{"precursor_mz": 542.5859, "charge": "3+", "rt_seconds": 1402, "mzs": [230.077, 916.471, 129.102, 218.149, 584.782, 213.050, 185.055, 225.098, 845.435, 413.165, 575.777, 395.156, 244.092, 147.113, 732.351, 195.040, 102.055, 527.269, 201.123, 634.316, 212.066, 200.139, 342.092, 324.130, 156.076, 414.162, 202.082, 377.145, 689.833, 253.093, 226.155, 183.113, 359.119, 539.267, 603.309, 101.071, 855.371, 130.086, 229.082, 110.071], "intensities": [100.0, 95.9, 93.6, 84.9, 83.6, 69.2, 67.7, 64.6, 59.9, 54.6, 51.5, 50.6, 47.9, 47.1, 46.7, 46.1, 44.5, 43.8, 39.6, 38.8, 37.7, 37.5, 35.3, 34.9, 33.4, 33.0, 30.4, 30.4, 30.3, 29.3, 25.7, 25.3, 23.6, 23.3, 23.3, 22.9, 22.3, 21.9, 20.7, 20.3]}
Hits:
#1 DNEVN(+0.98)HALEQQEAK: very high
Modified residues: deamidation on N5; Elemental formula: C66H104N20O28; Calculated mass: 1624.7329 Da; Error: +1.8 ppm; Share of listed intensity explained: 76%; Cleavages seen: 10 of 13; Protein match: Myopalladin (MYPN, Q86TC9); Location: 221-234; Observed mass: 1624.736 Da; Order taken from the database: D1-N2, Q10-E12
Peak labels: 147.113 y1, 218.149 y2, 603.309 y5, 732.351 y6, 845.435 y7, 916.471 y8, 527.269 y9^2, 584.782 y10^2, 634.316 y11^2, 230.077 b2, 359.119 b3, 129.102 y1-18, 130.086 y1-17, 200.139 y2-18, 201.123 y2-17, 575.777 y10-18^2, 689.833 y12-18^2, 212.066 b2-18, 213.050 b2-17, 342.092 b3-17, 202.082 a2, 225.098 internal N(+0.98)H-28, 244.092 internal NE, 253.093 internal N(+0.98)H, 324.130 internal N(+0.98)HA, 101.071 Q immonium, 102.055 E immonium, 110.071 H immonium

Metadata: Sample from Homo sapiens. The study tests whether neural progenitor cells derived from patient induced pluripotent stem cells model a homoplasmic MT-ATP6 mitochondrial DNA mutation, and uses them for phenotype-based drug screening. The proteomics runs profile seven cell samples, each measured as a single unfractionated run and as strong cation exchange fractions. The sample: method: strong cation exchange fractionation; extract: strong cation exchange peptide fraction; fraction: SCX fraction 2. Digestion of the proteins employed trypsin. Fragmentation method: HCD.